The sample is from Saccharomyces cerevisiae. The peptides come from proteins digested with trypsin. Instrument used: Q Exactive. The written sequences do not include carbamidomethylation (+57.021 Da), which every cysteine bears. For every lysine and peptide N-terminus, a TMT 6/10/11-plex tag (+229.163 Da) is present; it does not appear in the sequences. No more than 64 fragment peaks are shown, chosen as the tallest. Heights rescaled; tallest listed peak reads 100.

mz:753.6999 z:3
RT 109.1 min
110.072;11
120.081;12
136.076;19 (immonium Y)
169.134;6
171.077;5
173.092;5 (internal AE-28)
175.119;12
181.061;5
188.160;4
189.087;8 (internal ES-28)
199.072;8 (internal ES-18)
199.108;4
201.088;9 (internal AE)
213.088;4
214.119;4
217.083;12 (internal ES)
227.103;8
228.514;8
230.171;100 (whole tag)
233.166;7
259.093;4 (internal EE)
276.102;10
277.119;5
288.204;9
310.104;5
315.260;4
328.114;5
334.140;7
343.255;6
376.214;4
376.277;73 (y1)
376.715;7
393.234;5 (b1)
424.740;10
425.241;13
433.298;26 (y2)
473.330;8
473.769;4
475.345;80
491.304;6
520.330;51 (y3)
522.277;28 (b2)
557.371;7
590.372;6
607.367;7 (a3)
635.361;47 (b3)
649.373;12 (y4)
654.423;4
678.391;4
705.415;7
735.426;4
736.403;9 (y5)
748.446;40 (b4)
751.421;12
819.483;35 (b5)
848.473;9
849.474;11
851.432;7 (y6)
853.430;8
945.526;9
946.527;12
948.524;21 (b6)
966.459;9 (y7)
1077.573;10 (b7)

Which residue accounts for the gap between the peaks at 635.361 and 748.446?
The distance between the peaks is 113.085, which fits the residue mass of leucine or isoleucine (L/I), 113.084.

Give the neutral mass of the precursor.
Applying (m/z − 1.00728) × 3 yields 2258.078 Da.

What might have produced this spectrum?
YELIAEESEDDSESGK, very high